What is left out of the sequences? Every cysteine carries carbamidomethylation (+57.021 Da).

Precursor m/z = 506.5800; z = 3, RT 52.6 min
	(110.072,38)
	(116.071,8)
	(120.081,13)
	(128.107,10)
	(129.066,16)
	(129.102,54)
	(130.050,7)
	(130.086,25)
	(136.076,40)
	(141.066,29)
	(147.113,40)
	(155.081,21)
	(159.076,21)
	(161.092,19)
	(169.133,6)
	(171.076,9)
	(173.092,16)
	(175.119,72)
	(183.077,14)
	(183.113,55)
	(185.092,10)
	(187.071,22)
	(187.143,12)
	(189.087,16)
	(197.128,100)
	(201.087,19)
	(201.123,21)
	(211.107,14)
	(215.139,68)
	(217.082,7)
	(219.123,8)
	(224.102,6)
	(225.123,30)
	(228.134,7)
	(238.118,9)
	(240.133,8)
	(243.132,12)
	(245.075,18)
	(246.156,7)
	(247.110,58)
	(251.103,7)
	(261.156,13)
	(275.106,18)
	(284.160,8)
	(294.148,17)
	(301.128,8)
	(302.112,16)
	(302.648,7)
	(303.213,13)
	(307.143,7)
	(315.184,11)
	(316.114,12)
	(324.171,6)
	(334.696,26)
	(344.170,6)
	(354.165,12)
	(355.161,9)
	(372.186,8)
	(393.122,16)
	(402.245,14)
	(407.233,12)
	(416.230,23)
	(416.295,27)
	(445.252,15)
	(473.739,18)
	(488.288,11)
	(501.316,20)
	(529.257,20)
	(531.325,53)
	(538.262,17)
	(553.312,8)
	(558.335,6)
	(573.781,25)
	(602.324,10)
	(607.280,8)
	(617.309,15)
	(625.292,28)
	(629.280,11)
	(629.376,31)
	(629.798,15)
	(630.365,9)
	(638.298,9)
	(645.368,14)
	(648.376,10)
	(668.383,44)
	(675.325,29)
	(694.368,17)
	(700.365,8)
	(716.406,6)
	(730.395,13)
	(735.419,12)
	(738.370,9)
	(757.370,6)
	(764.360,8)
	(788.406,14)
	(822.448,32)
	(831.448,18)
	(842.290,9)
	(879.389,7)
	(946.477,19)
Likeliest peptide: ELEAEN[+0.9840]YHDIKR (0.99)
Modifications: deamidation on N6; Molecular formula: C65H100N18O24; Monoisotopic mass: 1516.7158 Da; Mass error: +1.6 ppm; Intensity explained: 33%; Bond coverage: 10 of 11; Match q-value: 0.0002; Organism: Mus musculus; Precursor neutral mass: 1516.718 Da; Residues the ladder does not order: E1-L2
Interpreted peaks:
H immonium: 110.072
Y immonium: 136.076
y1+: 175.119
a2+: 215.139
b2-H2O+: 225.123
b2+: 243.132
y2+: 303.213
internal AEN[+0.9840]: 316.114
y5++: 334.696
b3-H2O+: 354.165
y6++: 416.230
y3+: 416.295
y7++: 473.739
y8-H2O++: 529.257
y4+: 531.325
y8++: 538.262
y9++: 573.781
y10-NH3++: 629.798
y10++: 638.298
y5+: 668.383
y6+: 831.448
y7+: 946.477

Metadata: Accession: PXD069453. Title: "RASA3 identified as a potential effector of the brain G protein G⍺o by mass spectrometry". Biological source: Mus musculus. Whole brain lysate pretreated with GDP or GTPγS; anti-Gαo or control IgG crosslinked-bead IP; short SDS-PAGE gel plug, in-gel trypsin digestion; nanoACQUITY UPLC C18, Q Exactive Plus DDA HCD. The sample: material: whole brain lysate immunoprecipitate; treatment: anti-Gαo IP, GDP; dose: 100 µM nucleotide; extract: gel plug in-gel tryptic digest. The proteins had been digested by trypsin. Fragmentation was carried out by HCD, with Q Exactive Plus as the instrument.